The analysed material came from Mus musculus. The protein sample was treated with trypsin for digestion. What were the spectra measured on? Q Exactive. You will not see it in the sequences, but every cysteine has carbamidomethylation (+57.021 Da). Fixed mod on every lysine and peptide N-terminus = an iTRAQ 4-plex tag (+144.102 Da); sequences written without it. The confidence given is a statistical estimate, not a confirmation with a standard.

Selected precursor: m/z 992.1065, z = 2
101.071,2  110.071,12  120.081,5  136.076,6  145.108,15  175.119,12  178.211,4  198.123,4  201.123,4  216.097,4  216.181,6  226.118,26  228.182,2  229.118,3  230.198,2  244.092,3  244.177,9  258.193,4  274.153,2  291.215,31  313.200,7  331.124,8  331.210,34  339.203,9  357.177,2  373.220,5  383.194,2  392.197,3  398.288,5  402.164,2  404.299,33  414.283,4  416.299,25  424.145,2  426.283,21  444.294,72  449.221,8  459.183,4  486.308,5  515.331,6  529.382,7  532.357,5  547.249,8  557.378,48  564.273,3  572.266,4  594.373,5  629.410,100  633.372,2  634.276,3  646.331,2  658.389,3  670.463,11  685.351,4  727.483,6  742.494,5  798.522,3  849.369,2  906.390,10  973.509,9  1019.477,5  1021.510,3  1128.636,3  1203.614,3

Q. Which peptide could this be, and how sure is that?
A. VSILIGASQDLIPQLK - very strong, 99%

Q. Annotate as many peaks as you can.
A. immonium Q at 101.071; tag ion at 145.108; int PQ-CO at 198.123; int SI at 201.123; int SQ at 216.097; a1 at 216.181; int PQ at 226.118; int DL at 229.118; int QD at 244.092; b1 at 244.177; y1 at 291.215; b2-H2O at 313.200; int SQD at 331.124; b2 at 331.210; int IPQ at 339.203; int QDL at 357.177; int ASQD at 402.164; y2 at 404.299; a3 at 416.299; b3-H2O at 426.283; b3 at 444.294; y3-NH3 at 515.331; a4 at 529.382; y3 at 532.357; b4 at 557.378; y4 at 629.410; b5 at 670.463; b6 at 727.483; y5 at 742.494; b7 at 798.522; b10 at 1128.636

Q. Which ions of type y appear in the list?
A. y1, y2, y3, y4 and y5.

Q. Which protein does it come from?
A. Catechol O-methyltransferase (Comt, O88587), residues 155 to 170.

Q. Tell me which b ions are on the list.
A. b1, b2, b3, b4, b5, b6, b7 and b10.